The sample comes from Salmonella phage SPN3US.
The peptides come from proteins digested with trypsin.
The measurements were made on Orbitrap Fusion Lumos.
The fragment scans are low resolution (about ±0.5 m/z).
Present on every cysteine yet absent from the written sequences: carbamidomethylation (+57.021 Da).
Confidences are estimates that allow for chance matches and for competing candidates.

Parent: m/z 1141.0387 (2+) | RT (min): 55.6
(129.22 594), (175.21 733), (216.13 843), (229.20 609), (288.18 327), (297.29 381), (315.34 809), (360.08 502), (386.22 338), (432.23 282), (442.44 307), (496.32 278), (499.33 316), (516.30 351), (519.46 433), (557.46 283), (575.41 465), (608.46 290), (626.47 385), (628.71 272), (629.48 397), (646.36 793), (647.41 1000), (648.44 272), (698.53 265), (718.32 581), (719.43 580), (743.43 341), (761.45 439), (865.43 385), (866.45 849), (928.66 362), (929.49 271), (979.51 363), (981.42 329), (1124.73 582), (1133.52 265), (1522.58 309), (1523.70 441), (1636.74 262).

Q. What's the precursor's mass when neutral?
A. 2280.063 Da, i.e. (m/z − 1.00728) × 2.

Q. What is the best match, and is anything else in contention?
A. SKVEMANPASCQLFAQSQER (confidence 99%)

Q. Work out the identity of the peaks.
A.
m/z 175.21: y1
m/z 216.13: b2
m/z 297.29: b3-H2O
m/z 315.34: b3
m/z 432.23: y3
m/z 519.46: y4
m/z 557.46: b5-H2O
m/z 575.41: b5
m/z 629.48: b6-NH3 or y5-H2O
m/z 646.36: b6
m/z 647.41: y5
m/z 648.44: y5+i
m/z 718.32: y6
m/z 743.43: b7-NH3
m/z 761.45: y13^2
m/z 865.43: y7
m/z 928.66: b9
m/z 929.49: b9+i

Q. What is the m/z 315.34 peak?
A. The peak at m/z 315.34 is the ion b3, which here means the first 3 residues (SKV), charge 1+.